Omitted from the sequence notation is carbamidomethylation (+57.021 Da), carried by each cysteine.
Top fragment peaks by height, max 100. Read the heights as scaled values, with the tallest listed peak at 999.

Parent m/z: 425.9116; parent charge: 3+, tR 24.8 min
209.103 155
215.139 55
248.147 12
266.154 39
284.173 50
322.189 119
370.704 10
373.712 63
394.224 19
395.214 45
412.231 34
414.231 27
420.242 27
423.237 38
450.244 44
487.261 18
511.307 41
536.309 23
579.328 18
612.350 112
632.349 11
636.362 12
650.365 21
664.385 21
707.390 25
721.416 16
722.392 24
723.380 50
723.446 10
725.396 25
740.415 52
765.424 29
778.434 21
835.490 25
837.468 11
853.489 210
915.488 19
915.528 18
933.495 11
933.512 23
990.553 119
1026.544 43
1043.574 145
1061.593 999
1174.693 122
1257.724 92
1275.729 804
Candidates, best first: {"TIAHLQTVQHK": "99%"}
Modified residues: none; Mass error: +2.7 ppm; Share of listed intensity explained: 85%; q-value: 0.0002; Source protein: Long-chain specific acyl-CoA dehydrogenase, mitochondrial (acadl.L, Q6DDM7); Protein positions: 337-347; Observed mass: 1274.713 Da; Residues the ladder does not order: H10-K11
Peak assignments:
int(AH): 209.103
b2: 215.139
y2: 284.173
int(IAH): 322.189
y6++: 370.704
y3-H2O: 394.224
y3: 412.231
parent-NH3+++: 420.242
b4: 423.237
y8-NH3++: 487.261
y4: 511.307
b5: 536.309
y10-NH3++: 579.328
y5: 612.350
b6: 664.385
y6-H2O: 722.392
y6-NH3: 723.380
y6: 740.415
b7: 765.424
y7-H2O: 835.490
y7: 853.489
y8: 990.553
y9-H2O: 1043.574
y9: 1061.593
y10: 1174.693
parent: 1275.729

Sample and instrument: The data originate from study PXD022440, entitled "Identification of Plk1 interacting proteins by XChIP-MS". The sample was obtained from Xenopus laevis. Sample details: material: chromatin immunoprecipitate from sperm nuclei replicated in egg extract; extract: formaldehyde cross-linked chromatin immunoprecipitation, in-gel tryptic digest. Digestion was done with trypsin. Analysis was carried out on TripleTOF 4600.